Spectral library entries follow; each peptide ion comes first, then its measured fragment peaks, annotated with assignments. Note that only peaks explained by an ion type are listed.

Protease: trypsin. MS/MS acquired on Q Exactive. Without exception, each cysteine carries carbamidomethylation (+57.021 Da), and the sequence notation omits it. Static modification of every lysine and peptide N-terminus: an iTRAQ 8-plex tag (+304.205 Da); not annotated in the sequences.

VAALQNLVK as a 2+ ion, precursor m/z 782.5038
305.21 36 tag ion
404.28 100 b1
451.32 81 y1
475.31 57 b2
546.35 59 b3
550.39 27 y2
659.43 26 b4
777.50 12 y4
787.49 25 b5
901.53 16 b6
1014.61 15 b7
1018.65 11 y6
1160.72 33 y8
Est. probability: 0.99

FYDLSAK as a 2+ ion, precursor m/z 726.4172
136.08 40 imm Y
305.21 49 tag ion
424.28 43 a1
451.31 47 y1
452.27 95 b1
522.35 26 y2
587.34 9 a2
609.38 28 y3
615.34 27 b2
722.46 25 y4
730.37 100 b3
837.48 11 y5
843.43 9 b4
912.47 11 b5-H2O
930.46 12 b5
1000.54 34 y6
Est. probability: 0.99

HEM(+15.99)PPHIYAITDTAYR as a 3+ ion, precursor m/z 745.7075
110.07 100 imm H
136.08 41 imm Y
158.09 18 y1-NH3
175.12 53 y1
207.12 26 internal PH-CO
235.12 19 internal PH
277.15 10 b2-H2O++
286.16 25 b2++
305.21 18 tag ion
321.16 8 y2-NH3
359.68 46 b3++
408.20 10 b4++
414.27 9 a1
442.27 28 b1
510.27 81 y4
511.26 63 internal PHIY
525.26 57 b6++
571.31 33 b2
654.34 30 b3-CH4SO
663.33 7 b8++
663.84 8 b8++ iso1
698.85 8 b9++
718.35 33 b3
726.34 24 y6
759.38 9 y13++
759.89 11 y13++ iso1
839.42 21 y7
910.46 44 y8
1073.52 99 y9
1186.61 43 y10
1517.75 8 y13
Est. probability: 0.99

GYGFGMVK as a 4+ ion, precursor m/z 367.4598
104.05 46 imm M
136.08 99 imm Y
161.07 17 internal GM-CO
177.10 27 internal GF-CO
189.07 11 internal GM
205.10 16 internal GF
262.12 13 internal GFG
305.21 14 tag ion
362.23 89 b1
451.31 100 y1
497.30 15 a2
525.29 21 b2
550.38 21 y2
554.32 5 a3
582.31 68 b3
701.38 4 a4
729.38 4 b4
738.44 3 y4
786.41 16 b5
Est. probability: 0.99

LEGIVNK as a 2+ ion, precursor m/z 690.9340
305.21 74 tag ion
390.30 15 a1
418.29 82 b1
451.31 100 y1
547.34 71 b2
565.35 42 y2
604.36 52 b3
664.42 32 y3
717.44 49 b4
816.51 29 b5
834.53 11 y5
930.55 12 b6
945.55 11 y6-H2O
963.57 25 y6
Est. probability: 0.99

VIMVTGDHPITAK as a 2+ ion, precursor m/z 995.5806
110.07 11 imm H
376.28 17 a1
404.28 100 b1
451.31 17 y1
489.37 6 a2
517.36 40 b2
522.36 11 y2
620.41 4 a3
623.40 17 y3
648.40 25 b3
736.49 4 y4
747.47 19 b4
833.54 41 y5
848.52 5 b5
952.58 5 y6-H2O
970.59 20 y6
1020.57 26 b7
1157.62 14 b8
1243.68 15 y9
1473.79 7 y11
1586.85 16 y12
Est. probability: 0.99